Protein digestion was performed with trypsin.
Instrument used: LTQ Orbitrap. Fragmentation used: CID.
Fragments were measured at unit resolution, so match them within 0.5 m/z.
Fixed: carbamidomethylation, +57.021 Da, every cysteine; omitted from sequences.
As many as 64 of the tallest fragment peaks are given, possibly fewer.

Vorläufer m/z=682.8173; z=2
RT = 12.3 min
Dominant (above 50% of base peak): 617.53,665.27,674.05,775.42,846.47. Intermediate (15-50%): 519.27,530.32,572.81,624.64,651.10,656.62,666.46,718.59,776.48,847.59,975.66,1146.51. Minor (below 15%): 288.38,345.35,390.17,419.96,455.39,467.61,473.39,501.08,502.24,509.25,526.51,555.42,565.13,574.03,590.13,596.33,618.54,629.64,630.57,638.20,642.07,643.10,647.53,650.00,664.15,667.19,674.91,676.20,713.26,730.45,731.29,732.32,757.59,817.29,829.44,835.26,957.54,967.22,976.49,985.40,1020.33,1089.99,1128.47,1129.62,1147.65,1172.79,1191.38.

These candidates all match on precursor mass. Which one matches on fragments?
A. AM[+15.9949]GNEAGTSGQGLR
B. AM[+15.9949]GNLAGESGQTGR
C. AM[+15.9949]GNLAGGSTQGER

The answer is AM[+15.9949]GNEAGTSGQGLR, option A. Ion matches (b and y): 18 for A, 7 for B and 8 for C.

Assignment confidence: 0.99
What each peak is: y8 at 775.42 | y9 at 846.47 | parent-H2O++ at 674.05 | y6 at 617.53 | y12 at 1146.51 | y5 at 530.32 | y9 M+1 at 847.59 | b5 at 519.27 | y10 at 975.66 | y8 M+1 at 776.48 | y7 at 718.59 | y3 at 345.35 | b6 at 590.13 | y12 M+1 at 1147.65 | y4 at 473.39 | b11 at 1020.33 | b8-NH3 at 731.29 | b9-H2O at 817.29 | b4 at 390.17 | y4-H2O at 455.39 | b8-H2O at 730.45 | y12-NH3 at 1129.62 | y10-H2O at 957.54 | y9-NH3 at 829.44 | y6 M+1 at 618.54 | y8-H2O at 757.59 | y12-H2O at 1128.47 | y10 M+1 at 976.49 | b9 at 835.26 | y2 at 288.38